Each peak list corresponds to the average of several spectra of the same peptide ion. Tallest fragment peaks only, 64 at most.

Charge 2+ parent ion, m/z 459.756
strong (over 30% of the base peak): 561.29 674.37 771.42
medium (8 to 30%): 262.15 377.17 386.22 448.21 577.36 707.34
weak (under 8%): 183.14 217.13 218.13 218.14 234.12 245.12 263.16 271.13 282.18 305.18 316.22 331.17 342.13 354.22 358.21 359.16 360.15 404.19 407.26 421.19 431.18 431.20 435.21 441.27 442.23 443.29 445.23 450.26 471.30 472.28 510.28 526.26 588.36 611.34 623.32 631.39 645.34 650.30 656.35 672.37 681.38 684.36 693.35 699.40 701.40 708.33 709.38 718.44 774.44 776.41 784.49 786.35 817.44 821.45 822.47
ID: FPLLAN[Deamidated]SR
Match confidence: very high, 99%
Chemical formula: C42H67N11O12 | Explained intensity: 62% | Stretches of unproven order: S7-R8
Fragment matches: y2 262.15, y3 377.17, y4 448.21, y5 561.29, y6 674.37, y7 771.42, y7++ 386.22, b2 245.12, b3 358.21, b4 471.30, y3-H2O 359.16, y3-NH3 360.15, y4-NH3 431.18, y6-H2O 656.35, a2 217.13, a4 443.29, int PLLAN[Deamidated] 510.28

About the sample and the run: In terms of species, the sample is from Zea mays. Method used for fragmentation: CID.